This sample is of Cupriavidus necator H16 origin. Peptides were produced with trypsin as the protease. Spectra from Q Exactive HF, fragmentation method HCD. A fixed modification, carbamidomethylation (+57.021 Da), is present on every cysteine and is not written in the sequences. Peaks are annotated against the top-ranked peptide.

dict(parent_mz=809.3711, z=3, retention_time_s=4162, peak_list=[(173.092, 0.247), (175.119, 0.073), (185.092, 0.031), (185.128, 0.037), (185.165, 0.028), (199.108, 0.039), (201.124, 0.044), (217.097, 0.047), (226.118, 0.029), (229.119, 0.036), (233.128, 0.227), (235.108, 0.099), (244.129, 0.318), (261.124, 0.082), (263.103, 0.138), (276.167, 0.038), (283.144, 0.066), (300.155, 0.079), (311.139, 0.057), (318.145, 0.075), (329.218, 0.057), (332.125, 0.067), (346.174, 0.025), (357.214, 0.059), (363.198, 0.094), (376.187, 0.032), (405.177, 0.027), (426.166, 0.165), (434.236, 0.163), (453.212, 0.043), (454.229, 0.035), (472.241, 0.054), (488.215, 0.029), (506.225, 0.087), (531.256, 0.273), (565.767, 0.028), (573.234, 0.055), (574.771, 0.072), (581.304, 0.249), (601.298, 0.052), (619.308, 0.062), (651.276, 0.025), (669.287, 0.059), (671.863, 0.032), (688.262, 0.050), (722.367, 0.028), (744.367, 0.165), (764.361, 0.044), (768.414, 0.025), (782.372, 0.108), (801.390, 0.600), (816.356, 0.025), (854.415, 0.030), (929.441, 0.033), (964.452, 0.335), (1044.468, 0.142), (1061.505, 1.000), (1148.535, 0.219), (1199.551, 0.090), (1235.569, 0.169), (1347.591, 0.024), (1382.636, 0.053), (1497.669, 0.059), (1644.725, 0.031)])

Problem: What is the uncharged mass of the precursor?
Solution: It is 2425.091 Da, since (m/z − 1.00728) × 3 gives that value.

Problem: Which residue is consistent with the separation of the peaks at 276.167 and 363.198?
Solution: The interval measures 87.031 and matches serine (S), residue mass 87.032.

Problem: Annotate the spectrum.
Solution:
175.119  y1
276.167  y2
363.198  y3
434.236  y4
581.304  y5
744.367  y6
801.390  y7
964.452  y8
1061.505  y9
531.256  y9 2+
1148.535  y10
574.771  y10 2+
1235.569  y11
1382.636  y12
1497.669  y13
1644.725  y14
173.092  b2
244.129  b3
357.214  b4
472.241  b5
619.308  b6
782.372  b7
929.441  b8
1044.468  b9
346.174  y3-NH3
565.767  y10-H2O 2+
226.118  b3-H2O
454.229  b5-H2O
601.298  b6-H2O
764.361  b7-H2O
1347.591  b12-H2O
329.218  a4
185.092  SP internal
185.128  AI internal
201.124  ID-CO internal
217.097  FS-H2O internal
229.119  ID internal
233.128  PY-CO internal
235.108  FS internal
261.124  PY internal
263.103  DF internal
283.144  FY-CO internal
300.155  AID internal
311.139  FY internal
318.145  PYG internal
376.187  IDF internal
405.177  SPYG internal
426.166  DFY internal
573.234  DFYF internal

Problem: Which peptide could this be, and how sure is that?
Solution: {"TAAIDFYFDFSSPYGYFASTR": "confident, 99%"}

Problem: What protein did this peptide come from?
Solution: 2-hydroxychromene-2-carboxylate isomerase (H16_A0173, Q0KF96), residues 2 to 22.